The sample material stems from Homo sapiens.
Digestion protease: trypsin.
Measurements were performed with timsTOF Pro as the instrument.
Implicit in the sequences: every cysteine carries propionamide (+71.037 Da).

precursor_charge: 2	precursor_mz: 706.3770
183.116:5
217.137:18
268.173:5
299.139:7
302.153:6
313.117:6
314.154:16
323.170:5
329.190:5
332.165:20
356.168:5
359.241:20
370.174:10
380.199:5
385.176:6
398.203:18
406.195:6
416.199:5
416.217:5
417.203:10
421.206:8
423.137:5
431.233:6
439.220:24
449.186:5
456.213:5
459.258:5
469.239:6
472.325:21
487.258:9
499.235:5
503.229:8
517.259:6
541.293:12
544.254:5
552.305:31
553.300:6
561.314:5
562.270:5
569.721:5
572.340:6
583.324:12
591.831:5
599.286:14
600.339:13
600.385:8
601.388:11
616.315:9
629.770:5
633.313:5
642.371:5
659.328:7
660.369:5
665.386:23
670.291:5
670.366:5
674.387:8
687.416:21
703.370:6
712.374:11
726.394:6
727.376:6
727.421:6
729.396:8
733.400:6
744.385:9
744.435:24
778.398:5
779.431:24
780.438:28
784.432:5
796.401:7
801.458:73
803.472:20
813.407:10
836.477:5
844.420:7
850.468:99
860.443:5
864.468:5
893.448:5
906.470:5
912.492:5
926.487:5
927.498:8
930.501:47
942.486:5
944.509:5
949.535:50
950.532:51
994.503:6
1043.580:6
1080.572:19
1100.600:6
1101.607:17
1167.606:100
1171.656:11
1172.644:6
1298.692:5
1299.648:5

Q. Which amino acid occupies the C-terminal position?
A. Lysine, written K.

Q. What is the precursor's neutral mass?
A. Evaluating 2 × (m/z − 1.00728) gives 1410.739 Da.

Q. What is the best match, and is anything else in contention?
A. LMSMVANLLYEK
Confidence: confident

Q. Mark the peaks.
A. 217.137: a2 | 302.153: MVA internal | 314.154: b3-H2O | 332.165: b3 | 406.195: LYE internal | 416.199: MVAN internal | 421.206: y3-H2O | 439.220: y3 | 449.186: MSMV internal | 544.254: b5-H2O | 552.305: y4 | 562.270: b5 | 633.313: b6 | 665.386: y5 | 779.431: y6 | 850.468: y7 | 860.443: b8 | 949.535: y8 | 950.532: y8 iso1 | 1080.572: y9 | 1167.606: y10

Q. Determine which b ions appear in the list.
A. b3, b5, b6 and b8.

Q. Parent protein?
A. Proteasome subunit beta type-3 (PSMB3, P49720), residues 87 to 98.